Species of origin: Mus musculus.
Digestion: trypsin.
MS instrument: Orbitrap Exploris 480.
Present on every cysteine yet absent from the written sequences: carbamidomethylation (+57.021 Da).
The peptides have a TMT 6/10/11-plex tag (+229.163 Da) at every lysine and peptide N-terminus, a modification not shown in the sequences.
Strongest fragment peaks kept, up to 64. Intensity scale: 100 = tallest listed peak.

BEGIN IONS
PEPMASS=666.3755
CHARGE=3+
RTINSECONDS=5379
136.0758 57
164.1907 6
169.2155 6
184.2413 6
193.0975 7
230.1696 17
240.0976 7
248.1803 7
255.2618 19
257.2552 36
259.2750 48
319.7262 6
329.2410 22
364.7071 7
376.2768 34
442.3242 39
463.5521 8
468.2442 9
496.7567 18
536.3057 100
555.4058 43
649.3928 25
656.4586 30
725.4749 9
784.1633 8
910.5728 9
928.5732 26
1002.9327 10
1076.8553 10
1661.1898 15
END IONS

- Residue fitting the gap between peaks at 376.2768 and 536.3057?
  The interval measures 160.0289 and matches cysteine (C) with carbamidomethylation, residue mass 160.0306.

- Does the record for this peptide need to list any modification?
  No.

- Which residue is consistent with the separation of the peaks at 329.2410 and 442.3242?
  The spacing comes out at 113.0832. That corresponds to leucine or isoleucine (L/I), residue mass 113.0841.

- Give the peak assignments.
  y1 = 376.2768, y2 = 536.3057, y3 = 649.3928, b1 = 329.2410, b2 = 442.3242, b3 = 555.4058, b4 = 656.4586, b7 = 928.5732, b5-H2O = 725.4749, b7-H2O = 910.5728, immonium Y = 136.0758, tag ion = 230.1696

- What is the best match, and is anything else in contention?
  VLITSQGYEQICK (almost certain)

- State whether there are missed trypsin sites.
  Zero missed sites.

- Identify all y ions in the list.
  y1, y2 and y3.

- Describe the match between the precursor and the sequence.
  Theory gives m/z 666.3762; the error is then -1.1 ppm.